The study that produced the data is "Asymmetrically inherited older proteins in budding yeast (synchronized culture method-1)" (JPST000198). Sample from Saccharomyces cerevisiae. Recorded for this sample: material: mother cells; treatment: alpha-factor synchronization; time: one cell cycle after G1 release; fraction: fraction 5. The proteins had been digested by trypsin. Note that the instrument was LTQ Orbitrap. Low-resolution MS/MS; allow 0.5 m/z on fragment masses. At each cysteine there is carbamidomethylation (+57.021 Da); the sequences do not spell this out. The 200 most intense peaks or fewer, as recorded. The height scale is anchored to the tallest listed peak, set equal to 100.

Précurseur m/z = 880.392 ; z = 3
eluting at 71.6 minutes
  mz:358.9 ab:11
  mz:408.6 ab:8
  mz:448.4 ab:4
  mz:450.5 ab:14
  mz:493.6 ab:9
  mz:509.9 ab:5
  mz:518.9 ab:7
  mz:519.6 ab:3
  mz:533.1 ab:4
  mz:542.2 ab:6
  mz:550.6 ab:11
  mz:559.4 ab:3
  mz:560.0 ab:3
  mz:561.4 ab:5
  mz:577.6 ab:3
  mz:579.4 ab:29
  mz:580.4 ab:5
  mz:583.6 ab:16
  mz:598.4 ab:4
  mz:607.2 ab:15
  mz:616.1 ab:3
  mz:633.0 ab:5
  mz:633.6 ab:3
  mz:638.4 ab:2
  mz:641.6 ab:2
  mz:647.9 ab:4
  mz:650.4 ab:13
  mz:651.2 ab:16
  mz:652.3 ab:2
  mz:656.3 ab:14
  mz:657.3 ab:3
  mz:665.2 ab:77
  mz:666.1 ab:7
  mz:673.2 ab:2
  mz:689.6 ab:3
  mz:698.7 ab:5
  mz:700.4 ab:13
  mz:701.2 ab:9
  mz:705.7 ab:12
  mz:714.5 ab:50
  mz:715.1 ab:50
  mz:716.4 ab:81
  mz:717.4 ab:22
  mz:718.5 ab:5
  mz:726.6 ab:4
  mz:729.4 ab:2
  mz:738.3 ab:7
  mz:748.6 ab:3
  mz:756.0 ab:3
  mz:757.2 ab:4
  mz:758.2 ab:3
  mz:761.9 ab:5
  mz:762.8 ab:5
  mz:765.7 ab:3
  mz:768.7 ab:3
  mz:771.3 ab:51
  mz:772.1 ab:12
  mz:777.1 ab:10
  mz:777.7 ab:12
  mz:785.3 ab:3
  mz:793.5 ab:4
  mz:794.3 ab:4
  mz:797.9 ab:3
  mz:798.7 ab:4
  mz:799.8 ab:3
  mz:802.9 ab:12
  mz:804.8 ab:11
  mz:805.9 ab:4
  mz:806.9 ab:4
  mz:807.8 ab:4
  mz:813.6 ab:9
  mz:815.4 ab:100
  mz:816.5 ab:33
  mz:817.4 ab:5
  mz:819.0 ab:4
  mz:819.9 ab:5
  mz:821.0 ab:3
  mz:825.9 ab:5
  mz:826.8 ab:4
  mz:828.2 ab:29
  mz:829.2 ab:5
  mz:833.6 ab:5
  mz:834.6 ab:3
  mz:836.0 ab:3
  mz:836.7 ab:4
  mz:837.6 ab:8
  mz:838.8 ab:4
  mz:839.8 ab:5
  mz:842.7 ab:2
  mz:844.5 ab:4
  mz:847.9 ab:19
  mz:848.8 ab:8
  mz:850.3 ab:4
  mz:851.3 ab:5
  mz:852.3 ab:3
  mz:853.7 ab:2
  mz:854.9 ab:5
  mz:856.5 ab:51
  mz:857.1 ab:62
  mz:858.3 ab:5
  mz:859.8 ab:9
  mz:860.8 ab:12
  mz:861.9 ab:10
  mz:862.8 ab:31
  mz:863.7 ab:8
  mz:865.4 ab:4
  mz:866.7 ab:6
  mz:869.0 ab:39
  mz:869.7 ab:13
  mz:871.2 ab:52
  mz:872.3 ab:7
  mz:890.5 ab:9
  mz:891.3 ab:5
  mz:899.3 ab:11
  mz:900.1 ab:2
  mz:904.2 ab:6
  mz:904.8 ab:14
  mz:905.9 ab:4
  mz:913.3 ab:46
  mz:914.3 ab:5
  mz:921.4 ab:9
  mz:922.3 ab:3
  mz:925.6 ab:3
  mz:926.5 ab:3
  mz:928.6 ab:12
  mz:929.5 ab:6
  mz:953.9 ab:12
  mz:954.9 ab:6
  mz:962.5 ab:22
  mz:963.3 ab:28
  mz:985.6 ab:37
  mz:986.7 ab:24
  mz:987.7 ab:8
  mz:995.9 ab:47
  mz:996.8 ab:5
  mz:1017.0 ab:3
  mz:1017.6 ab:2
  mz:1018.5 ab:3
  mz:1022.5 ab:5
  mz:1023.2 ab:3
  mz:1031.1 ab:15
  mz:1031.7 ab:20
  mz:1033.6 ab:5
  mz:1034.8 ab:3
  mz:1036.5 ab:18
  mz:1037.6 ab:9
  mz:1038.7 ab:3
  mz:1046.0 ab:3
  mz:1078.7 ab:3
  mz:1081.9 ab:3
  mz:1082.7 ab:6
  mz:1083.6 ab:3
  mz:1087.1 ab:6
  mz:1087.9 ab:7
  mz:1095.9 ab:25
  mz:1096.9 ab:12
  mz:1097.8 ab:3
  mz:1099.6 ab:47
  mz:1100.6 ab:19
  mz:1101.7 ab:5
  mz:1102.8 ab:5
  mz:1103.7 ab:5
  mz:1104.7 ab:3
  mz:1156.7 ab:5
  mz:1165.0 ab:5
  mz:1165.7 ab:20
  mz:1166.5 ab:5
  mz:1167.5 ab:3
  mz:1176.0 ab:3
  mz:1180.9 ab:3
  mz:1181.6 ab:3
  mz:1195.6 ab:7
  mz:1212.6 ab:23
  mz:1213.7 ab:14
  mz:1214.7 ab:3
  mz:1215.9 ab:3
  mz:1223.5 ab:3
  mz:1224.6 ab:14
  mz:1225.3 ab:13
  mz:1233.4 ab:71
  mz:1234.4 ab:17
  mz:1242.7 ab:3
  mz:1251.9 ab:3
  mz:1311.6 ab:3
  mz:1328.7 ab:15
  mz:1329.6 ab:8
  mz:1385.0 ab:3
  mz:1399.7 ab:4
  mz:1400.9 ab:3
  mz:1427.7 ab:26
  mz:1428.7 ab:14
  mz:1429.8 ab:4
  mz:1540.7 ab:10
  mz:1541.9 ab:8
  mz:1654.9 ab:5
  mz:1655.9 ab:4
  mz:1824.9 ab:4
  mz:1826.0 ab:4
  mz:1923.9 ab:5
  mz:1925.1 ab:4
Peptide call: YFHSDRDDEYVLNGIVHECDR (0.99)
Mods: only the fixed ones
Intensity explained: 53%
Cleavages seen: 15 of 20
Protein's organism: Saccharomyces cerevisiae
Neutral mass: 2638.154 Da
Residues the ladder does not order: Y1-H3, S4-D5, R6-D7, C19-D20
Matched peaks: 358.9 is y5^2, 448.4 is b3, 450.5 is y3, 493.6 is y8^2, 550.6 is y9^2, 579.4 is y4, 580.4 is y4 M+1, 583.6 is b9^2, 607.2 is y10^2, 650.4 is b5, 665.2 is b10^2, 714.5 is b11^2, 716.4 is y5, 717.4 is y5 M+1, 771.3 is b12^2, 802.9 is y13^2, 815.4 is y6, 816.5 is y6 M+1, 828.2 is b13^2, 856.5 is b14^2, 859.8 is y14^2, 913.3 is b15^2, 921.4 is b7, 922.3 is b7 M+1, 928.6 is y7, 929.5 is y7 M+1, 962.5 is b16^2, 985.6 is y8, 986.7 is y8 M+1, 995.9 is y16^2, 1031.1 is b17^2, 1036.5 is b8, 1037.6 is b8 M+1, 1095.9 is b18^2, 1099.6 is y9, 1100.6 is y9 M+1, 1212.6 is y10, 1213.7 is y10 M+1, 1233.4 is b20^2, 1328.7 is b10, 1329.6 is b10 M+1, 1427.7 is b11, 1428.7 is b11 M+1, 1540.7 is b12, 1541.9 is b12 M+1, 1654.9 is b13, 1655.9 is b13 M+1, 1824.9 is b15, 1826.0 is b15 M+1, 1923.9 is b16, 1925.1 is b16 M+1